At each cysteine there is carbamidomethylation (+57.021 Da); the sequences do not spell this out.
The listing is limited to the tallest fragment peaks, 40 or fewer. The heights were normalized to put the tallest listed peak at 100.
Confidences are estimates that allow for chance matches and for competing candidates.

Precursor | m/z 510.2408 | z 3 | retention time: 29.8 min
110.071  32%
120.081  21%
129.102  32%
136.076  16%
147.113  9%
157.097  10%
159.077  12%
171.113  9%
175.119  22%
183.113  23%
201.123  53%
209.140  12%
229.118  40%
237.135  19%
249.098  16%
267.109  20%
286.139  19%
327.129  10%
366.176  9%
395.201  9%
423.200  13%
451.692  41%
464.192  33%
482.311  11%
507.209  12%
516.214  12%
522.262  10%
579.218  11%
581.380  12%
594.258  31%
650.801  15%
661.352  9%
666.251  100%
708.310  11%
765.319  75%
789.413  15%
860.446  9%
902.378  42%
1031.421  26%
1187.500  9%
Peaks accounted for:
| m/z | ion |
|---|---|
| 175.119 | y1 |
| 464.192 | y3 |
| 579.218 | y4 |
| 666.251 | y5 |
| 765.319 | y6 |
| 902.378 | y7 |
| 451.692 | y7^2 |
| 1031.421 | y8 |
| 516.214 | y8^2 |
| 1187.500 | y10 |
| 594.258 | y10^2 |
| 650.801 | y11^2 |
| 708.310 | y12^2 |
| 229.118 | b2 |
| 507.209 | y8-H2O^2 |
| 201.123 | a2 |
| 129.102 | internal GV-CO |
| 157.097 | internal GV |
| 171.113 | internal IG |
| 209.140 | internal HV-CO |
| 237.135 | internal HV |
| 249.098 | internal EH-H2O |
| 267.109 | internal EH |
| 286.139 | internal DIG |
| 366.176 | internal VEH |
| 423.200 | internal GVEH |
| 110.071 | immonium H |
Best candidate: LDIGVEHVSDCER
Assignment confidence: confident
PTMs: only the fixed ones
Molecular formula: C62H101N19O24S
Monoisotopic mass: 1527.6988 Da
Error: +1.2 ppm
Explained intensity: 81%
Backbone bonds with an ion: 10 of 12
Order not fixed by the main ion series: G4-V5, C11-E12

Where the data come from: Recorded for this sample: run type: standard. Fragmentation | HCD. Origin: chemical peptide synthesis.